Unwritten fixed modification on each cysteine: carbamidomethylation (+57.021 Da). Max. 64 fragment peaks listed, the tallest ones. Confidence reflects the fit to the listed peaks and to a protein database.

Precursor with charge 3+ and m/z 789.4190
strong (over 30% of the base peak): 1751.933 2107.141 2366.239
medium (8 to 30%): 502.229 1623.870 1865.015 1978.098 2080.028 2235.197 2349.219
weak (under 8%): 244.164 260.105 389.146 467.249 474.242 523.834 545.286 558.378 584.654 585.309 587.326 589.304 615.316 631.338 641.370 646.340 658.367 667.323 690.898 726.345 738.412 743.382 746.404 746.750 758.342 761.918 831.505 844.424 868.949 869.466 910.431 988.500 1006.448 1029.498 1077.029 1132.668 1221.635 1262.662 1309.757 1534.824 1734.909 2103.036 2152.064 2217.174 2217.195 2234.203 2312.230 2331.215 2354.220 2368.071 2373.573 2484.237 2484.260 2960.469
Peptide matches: {"MQELLQTQDFSK[+86.0368]FQALKPK": "85%"}
Mods: hydroxyisobutyrylation on K12
Cleavages seen: 10 of 18
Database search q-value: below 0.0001
From protein: EH domain-containing protein 1 (Ehd1, Q9WVK4)
Protein's organism: Mus musculus
Neutral mass: 2365.235 Da
Matched peaks:
- 244.164: y2
- 831.505: y7
- 1132.668: y9
- 761.918: y12++
- 1623.870: y13
- 1751.933: y14
- 1865.015: y15
- 1978.098: y16
- 2107.141: y17
- 2235.197: y18
- 260.105: b2
- 389.146: b3
- 502.229: b4
- 615.316: b5
- 743.382: b6
- 844.424: b7
- 1734.909: y14-NH3
- 2217.195: y18-H2O
- 726.345: b6-NH3
- 587.326: a5
- 2366.239: p

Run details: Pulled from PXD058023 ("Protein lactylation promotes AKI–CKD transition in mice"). The sample was prepared from Mus musculus. Experimental condition: material: kidney. Proteins were subjected to digestion with trypsin. These spectra were measured on timsTOF Pro. Fragment m/z values are singly charged equivalents where a charge could be assigned, and as recorded otherwise.